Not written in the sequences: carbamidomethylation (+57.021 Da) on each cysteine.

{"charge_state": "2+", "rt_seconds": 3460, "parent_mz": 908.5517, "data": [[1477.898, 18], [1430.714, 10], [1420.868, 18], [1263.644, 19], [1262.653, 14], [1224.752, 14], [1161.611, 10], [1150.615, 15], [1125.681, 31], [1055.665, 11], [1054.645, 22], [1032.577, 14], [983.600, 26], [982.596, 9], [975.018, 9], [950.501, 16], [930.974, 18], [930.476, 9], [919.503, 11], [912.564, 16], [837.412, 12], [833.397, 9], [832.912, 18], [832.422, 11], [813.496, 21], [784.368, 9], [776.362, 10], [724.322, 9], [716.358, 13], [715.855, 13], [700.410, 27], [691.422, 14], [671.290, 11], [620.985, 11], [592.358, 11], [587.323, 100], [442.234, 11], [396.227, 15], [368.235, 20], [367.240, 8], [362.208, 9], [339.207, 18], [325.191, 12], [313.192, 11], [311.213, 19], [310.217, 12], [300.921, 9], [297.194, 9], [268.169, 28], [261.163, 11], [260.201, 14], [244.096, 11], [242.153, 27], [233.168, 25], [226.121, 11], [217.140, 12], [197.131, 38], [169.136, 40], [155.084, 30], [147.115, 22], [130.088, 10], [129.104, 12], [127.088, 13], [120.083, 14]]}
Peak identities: 587.32 -> y5 | 169.14 -> PV-CO internal | 197.13 -> PV internal | 1125.68 -> y11 | 155.08 -> b2 | 268.17 -> b3 | 242.15 -> LAG internal | 700.41 -> y6 | 983.60 -> y9 | 1054.65 -> y10 | 147.12 -> y1 | 813.50 -> y7 | 368.24 -> a5 | 311.21 -> a4 | 1477.90 -> y15 | 1420.87 -> y14 | 339.21 -> b4 | 912.56 -> y8 | 396.23 -> b5 | 691.42 -> b8 | 1224.75 -> y12 | 127.09 -> a2 | 325.19 -> AGPV internal | 129.10 -> y1-H2O | 313.19 -> VAAA internal | 592.36 -> b7 | 226.12 -> PQ internal | 130.09 -> y1-NH3 | 362.21 -> y3 | 367.24 -> PVVA internal
Call: GPLAGPVVAAAVILPQNTK (99%)
Formula: C83H142N22O23
Calculated monoisotopic mass: 1815.0618 Da
Mass error: +14.9 ppm
Intensity explained: 61%
Bond coverage: 14 of 18
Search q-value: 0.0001
Measured neutral mass: 1815.089 Da
Order not shown by the fragments: G1-P2, P6-V7, P15-Q16, N17-T18

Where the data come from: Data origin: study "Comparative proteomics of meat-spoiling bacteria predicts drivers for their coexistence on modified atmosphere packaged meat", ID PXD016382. Sample details: material: bacterial cells; medium: meat simulation medium; time: exponential growth phase. The proteins had been digested by trypsin. Data were collected with HCD fragmentation on Q Exactive HF-X.